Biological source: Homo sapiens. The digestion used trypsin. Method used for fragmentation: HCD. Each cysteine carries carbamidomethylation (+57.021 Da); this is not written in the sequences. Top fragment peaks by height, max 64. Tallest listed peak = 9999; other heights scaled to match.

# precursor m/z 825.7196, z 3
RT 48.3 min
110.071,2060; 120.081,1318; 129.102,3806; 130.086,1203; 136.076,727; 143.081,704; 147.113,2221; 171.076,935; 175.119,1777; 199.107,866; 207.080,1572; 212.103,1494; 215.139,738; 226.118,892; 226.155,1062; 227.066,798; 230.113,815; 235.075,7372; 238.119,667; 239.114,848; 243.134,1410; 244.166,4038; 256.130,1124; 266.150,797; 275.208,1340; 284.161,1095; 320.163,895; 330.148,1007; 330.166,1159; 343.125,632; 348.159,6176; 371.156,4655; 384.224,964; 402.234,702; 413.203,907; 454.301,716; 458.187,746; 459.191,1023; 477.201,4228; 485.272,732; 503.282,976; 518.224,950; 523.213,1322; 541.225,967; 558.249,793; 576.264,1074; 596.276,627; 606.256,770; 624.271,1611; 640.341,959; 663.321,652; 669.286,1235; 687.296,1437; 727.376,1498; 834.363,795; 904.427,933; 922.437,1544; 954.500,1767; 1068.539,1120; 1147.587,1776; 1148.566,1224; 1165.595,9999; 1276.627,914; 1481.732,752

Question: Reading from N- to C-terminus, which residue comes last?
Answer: Lysine, written K.

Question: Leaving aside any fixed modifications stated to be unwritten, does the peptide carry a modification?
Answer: Yes. What should be reported: oxidation on M1.

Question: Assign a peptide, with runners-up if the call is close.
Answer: M(ox)SLEFPTGDSTQPNGGLSHTGTPK 0.99

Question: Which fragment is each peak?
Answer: 147.113 is y1 | 244.166 is y2 | 402.234 is y4 | 503.282 is y5 | 640.341 is y6 | 727.376 is y7 | 954.500 is y10 | 1068.539 is y11 | 1165.595 is y12 | 1481.732 is y15 | 235.075 is b2 | 348.159 is b3 | 477.201 is b4 | 624.271 is b5 | 129.102 is y1-H2O | 130.086 is y1-NH3 | 226.155 is y2-H2O | 384.224 is y4-H2O | 485.272 is y5-H2O | 1147.587 is y12-H2O | 1148.566 is y12-NH3 | 1276.627 is y13-NH3 | 171.076 is b2-CH4SO | 284.161 is b3-CH4SO | 330.148 is b3-H2O | 413.203 is b4-CH4SO | 459.191 is b4-H2O | 606.256 is b5-H2O | 207.080 is a2 | 320.163 is a3 | 596.276 is a5 | 199.107 is internal PT | 212.103 is internal PN | 215.139 is internal LE-CO | 226.118 is internal QP | 230.113 is internal TQ | 238.119 is internal PTG-H2O | 239.114 is internal HT | 243.134 is internal LE | 256.130 is internal PTG | 330.166 is internal SLE | 371.156 is internal PTGD | 458.187 is internal PTGDS | 110.071 is imm(H) | 120.081 is imm(F)

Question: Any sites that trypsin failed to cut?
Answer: None present.

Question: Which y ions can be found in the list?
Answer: y1, y2, y4, y5, y6, y7, y10, y11, y12 and y15.

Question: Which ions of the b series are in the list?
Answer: b2, b3, b4 and b5.